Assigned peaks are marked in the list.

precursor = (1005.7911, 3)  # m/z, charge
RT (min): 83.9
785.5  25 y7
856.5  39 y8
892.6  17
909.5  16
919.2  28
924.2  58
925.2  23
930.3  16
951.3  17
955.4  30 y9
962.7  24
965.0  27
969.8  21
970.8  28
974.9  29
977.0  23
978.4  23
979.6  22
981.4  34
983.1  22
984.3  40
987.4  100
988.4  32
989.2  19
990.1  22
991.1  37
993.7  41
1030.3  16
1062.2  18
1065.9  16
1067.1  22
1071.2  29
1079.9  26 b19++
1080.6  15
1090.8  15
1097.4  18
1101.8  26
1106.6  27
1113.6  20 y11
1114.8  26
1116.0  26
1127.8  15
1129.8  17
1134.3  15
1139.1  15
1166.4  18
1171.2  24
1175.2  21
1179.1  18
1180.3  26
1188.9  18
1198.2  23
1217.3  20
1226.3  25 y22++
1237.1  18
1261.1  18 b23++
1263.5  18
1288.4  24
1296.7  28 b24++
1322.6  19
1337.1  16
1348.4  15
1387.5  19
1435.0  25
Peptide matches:
#1 GM[+15.9949]TEEKDYDWTVSVEDGTVAFGSALYK at M+1, probable
Modifications: oxidation on M2
Cleavages seen: 7 of 26
Species: Haloferax volcanii

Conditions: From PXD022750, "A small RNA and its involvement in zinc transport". Sample organism: Haloferax volcanii. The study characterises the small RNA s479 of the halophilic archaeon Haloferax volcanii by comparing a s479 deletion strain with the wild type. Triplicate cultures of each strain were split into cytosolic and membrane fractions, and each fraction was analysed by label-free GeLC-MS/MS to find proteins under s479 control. Cells lysed by sonication; cytosolic and membrane fractions separated by ultracentrifugation; 20 µg protein by 1D SDS-PAGE, 10 gel slices, in-gel trypsin digestion; C18 nano-LC (EASY-nLC II), 86 min gradient, LTQ Orbitrap Velos Pro, label-free. Conditions of this sample: strain: H66; genotype: wild type; material: cells; extract: cytosolic fraction; medium: Hv-Ca medium with uracil; time: exponential phase (OD650 0.6-0.74). Digest: trypsin. Instrument: LTQ Orbitrap Velos (fragmentation by CID). Expect fragment mass errors of up to 0.5 m/z.